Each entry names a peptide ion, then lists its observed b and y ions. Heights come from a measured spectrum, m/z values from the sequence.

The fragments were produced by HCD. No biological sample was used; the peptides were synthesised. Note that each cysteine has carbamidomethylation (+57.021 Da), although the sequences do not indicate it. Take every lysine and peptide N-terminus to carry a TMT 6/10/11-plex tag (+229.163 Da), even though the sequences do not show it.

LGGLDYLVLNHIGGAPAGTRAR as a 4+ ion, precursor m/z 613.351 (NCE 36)
m/z=175.119 | rel=15 | annotation=y1
m/z=246.156 | rel=4 | annotation=y2
m/z=343.254 | rel=7 | annotation=b1
m/z=364.712 | rel=13 | annotation=y7²⁺
m/z=388.551 | rel=15 | annotation=y12³⁺
m/z=400.230 | rel=2 | annotation=y8²⁺
m/z=426.566 | rel=7 | annotation=y13³⁺
m/z=428.741 | rel=5 | annotation=y9²⁺
m/z=457.252 | rel=100 | annotation=y10²⁺
m/z=464.260 | rel=9 | annotation=y14³⁺
m/z=497.283 | rel=6 | annotation=y15³⁺
m/z=503.305 | rel=1 | annotation=y4
m/z=513.794 | rel=68 | annotation=y11²⁺
m/z=534.978 | rel=2 | annotation=y16³⁺
m/z=560.326 | rel=3 | annotation=y5
m/z=570.381 | rel=9 | annotation=b4
m/z=582.323 | rel=41 | annotation=y12²⁺
m/z=639.345 | rel=61 | annotation=y13²⁺
m/z=685.408 | rel=86 | annotation=b5
m/z=695.887 | rel=58 | annotation=y14²⁺
m/z=712.909 | rel=10 | annotation=b11²⁺
m/z=728.416 | rel=11 | annotation=y7
m/z=745.421 | rel=41 | annotation=y15²⁺
m/z=769.451 | rel=4 | annotation=b12²⁺
m/z=799.453 | rel=3 | annotation=y8
m/z=801.963 | rel=9 | annotation=y16²⁺
m/z=848.472 | rel=89 | annotation=b6
m/z=856.475 | rel=4 | annotation=y9
m/z=861.991 | rel=3 | annotation=b15²⁺
m/z=883.495 | rel=5 | annotation=y17²⁺
m/z=913.496 | rel=15 | annotation=y10
m/z=941.008 | rel=2 | annotation=y18²⁺
m/z=961.556 | rel=67 | annotation=b7
m/z=1026.580 | rel=5 | annotation=y11
m/z=1054.572 | rel=5 | annotation=y21²⁺
m/z=1060.624 | rel=37 | annotation=b8
m/z=1173.708 | rel=12 | annotation=b9
m/z=1287.751 | rel=14 | annotation=b10

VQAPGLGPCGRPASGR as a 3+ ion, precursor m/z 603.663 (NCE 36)
m/z=175.119 | rel=75 | annotation=y1
m/z=232.140 | rel=5 | annotation=y2
m/z=244.135 | rel=6 | annotation=y5²⁺
m/z=319.172 | rel=6 | annotation=y3
m/z=322.185 | rel=3 | annotation=y6²⁺
m/z=329.239 | rel=50 | annotation=b1
m/z=350.696 | rel=8 | annotation=y7²⁺
m/z=390.210 | rel=4 | annotation=y4
m/z=457.297 | rel=56 | annotation=b2
m/z=479.238 | rel=10 | annotation=y9²⁺
m/z=487.262 | rel=85 | annotation=y5
m/z=507.749 | rel=19 | annotation=y10²⁺
m/z=528.334 | rel=84 | annotation=b3
m/z=564.291 | rel=8 | annotation=y11²⁺
m/z=592.801 | rel=8 | annotation=y12²⁺
m/z=641.328 | rel=88 | annotation=y13²⁺
m/z=643.363 | rel=4 | annotation=y6
m/z=661.864 | rel=27 | annotation=b11²⁺
m/z=676.846 | rel=42 | annotation=y14²⁺
m/z=682.409 | rel=100 | annotation=b5
m/z=700.385 | rel=5 | annotation=y7
m/z=740.875 | rel=76 | annotation=y15²⁺
m/z=745.909 | rel=6 | annotation=b13²⁺
m/z=789.425 | rel=10 | annotation=b14²⁺
m/z=795.493 | rel=37 | annotation=b6
m/z=817.935 | rel=35 | annotation=b15²⁺
m/z=852.514 | rel=43 | annotation=b7
m/z=1014.490 | rel=8 | annotation=y10
m/z=1281.648 | rel=8 | annotation=y13

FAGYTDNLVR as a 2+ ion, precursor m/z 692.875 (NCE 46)
m/z=175.119 | rel=100 | annotation=y1
m/z=274.187 | rel=14 | annotation=y2
m/z=377.239 | rel=50 | annotation=b1
m/z=387.271 | rel=10 | annotation=y3
m/z=448.276 | rel=34 | annotation=b2
m/z=501.314 | rel=89 | annotation=y4
m/z=505.297 | rel=74 | annotation=b3
m/z=616.341 | rel=8 | annotation=y5
m/z=668.361 | rel=43 | annotation=b4
m/z=717.389 | rel=4 | annotation=y6
m/z=769.408 | rel=13 | annotation=b5
m/z=884.435 | rel=66 | annotation=b6
m/z=937.474 | rel=7 | annotation=y8
m/z=998.478 | rel=30 | annotation=b7
m/z=1008.511 | rel=10 | annotation=y9

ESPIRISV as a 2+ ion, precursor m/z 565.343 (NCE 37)
m/z=118.086 | rel=7 | annotation=y1
m/z=205.118 | rel=29 | annotation=y2
m/z=318.202 | rel=5 | annotation=y3
m/z=406.745 | rel=81 | annotation=b5²⁺
m/z=446.245 | rel=100 | annotation=b2
m/z=463.287 | rel=11 | annotation=b6²⁺
m/z=474.303 | rel=5 | annotation=y4
m/z=506.803 | rel=27 | annotation=b7²⁺
m/z=543.298 | rel=32 | annotation=b3
m/z=587.388 | rel=2 | annotation=y5
m/z=656.382 | rel=26 | annotation=b4
m/z=684.440 | rel=48 | annotation=y6
m/z=771.472 | rel=2 | annotation=y7

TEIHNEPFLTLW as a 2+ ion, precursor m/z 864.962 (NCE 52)
m/z=205.097 | rel=3 | annotation=y1
m/z=331.218 | rel=12 | annotation=b1
m/z=460.260 | rel=100 | annotation=b2
m/z=477.248 | rel=1 | annotation=b6²⁺
m/z=573.345 | rel=66 | annotation=b3
m/z=710.403 | rel=8 | annotation=b4
m/z=824.446 | rel=3 | annotation=b5

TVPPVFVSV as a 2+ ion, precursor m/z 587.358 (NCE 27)
m/z=118.086 | rel=3 | annotation=y1
m/z=205.118 | rel=34 | annotation=y2
m/z=304.187 | rel=8 | annotation=y3
m/z=430.286 | rel=21 | annotation=b2
m/z=451.255 | rel=2 | annotation=y4
m/z=527.339 | rel=1 | annotation=b3
m/z=723.460 | rel=100 | annotation=b5
m/z=744.429 | rel=1 | annotation=y7
m/z=870.529 | rel=83 | annotation=b6
m/z=969.597 | rel=18 | annotation=b7